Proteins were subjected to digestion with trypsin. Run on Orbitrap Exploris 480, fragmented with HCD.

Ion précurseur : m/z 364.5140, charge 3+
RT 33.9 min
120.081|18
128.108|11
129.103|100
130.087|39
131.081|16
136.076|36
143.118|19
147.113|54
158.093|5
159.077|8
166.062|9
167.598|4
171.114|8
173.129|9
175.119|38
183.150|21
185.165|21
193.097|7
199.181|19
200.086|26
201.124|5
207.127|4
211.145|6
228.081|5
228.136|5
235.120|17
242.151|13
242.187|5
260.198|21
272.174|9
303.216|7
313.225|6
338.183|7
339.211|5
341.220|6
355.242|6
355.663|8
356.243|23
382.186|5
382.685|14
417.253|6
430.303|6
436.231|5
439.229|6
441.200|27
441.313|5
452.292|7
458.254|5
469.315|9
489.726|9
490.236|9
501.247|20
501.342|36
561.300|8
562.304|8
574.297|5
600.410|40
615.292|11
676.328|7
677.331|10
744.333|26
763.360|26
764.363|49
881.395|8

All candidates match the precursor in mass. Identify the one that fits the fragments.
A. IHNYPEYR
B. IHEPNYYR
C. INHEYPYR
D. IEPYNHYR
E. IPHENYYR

Option: E; peptide: IPHENYYR. Matching b and y ions: 3 for A, 5 for B, 4 for C, 3 for D and 9 for E.

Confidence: 99%
Fragment annotation:
  136.08 immonium Y
  158.09 y1-NH3
  175.12 y1
  183.15 a2
  211.15 b2
  338.18 y2
  441.20 y6++
  489.73 y7++
  501.25 y3
  615.29 y4
  744.33 y5
  881.40 y6
Likely interfering peptide: KVAGILK/2 at m/z 364.76, with y1 147.11, y2 260.20, y4 430.30, b5 469.32, y5 501.34, y6 600.41